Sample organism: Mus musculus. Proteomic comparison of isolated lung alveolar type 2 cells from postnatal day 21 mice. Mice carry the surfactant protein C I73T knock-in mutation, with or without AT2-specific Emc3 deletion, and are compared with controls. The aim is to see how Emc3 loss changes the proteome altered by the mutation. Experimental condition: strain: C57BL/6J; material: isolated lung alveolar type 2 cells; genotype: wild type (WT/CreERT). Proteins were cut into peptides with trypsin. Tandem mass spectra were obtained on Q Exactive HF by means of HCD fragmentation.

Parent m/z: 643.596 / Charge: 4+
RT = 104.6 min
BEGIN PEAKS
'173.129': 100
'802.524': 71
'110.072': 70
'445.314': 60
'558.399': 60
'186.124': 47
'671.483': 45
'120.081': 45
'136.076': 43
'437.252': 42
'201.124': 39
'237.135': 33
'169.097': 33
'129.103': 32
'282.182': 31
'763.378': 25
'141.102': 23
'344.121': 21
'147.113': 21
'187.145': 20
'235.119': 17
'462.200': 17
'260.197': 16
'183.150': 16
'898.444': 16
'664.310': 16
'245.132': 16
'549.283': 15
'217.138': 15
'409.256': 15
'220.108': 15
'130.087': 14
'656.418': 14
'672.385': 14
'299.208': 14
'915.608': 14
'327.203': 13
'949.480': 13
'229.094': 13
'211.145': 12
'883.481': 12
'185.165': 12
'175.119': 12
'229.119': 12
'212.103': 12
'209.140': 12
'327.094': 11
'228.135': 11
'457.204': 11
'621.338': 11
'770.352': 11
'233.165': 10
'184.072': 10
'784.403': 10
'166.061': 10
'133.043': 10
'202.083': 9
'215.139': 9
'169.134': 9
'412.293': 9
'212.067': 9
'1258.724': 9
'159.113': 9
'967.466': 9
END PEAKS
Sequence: SIVHPSYNSNTLNNDIMLIK(+57.02)LK - 75%
Ion assignments:
immonium H: 110.07
y1-H2O: 129.10
y1-NH3: 130.09
immonium Y: 136.08
y1: 147.11
a2: 173.13
int(NS-H2O): 184.07
int(TL-CO): 187.15
b2: 201.12
int(NS): 202.08
int(VH-CO): 209.14
int(TL): 215.14
int(IM-CO): 217.14
int(LN): 228.14
int(NN): 229.09
int(DI): 229.12
int(HP): 235.12
int(VH): 237.14
int(IM): 245.13
y2: 260.20
b3-H2O: 282.18
int(IK(+57.02)): 299.21
int(NND): 344.12
a4: 409.26
int(LIK(+57.02)): 412.29
b4: 437.25
y3: 445.31
int(LNND): 457.20
int(PSYN): 462.20
y4: 558.40
b6: 621.34
y5: 671.48
b7: 784.40
y6: 802.52
b8: 898.44
y7: 915.61
b9-H2O: 967.47
y10: 1258.72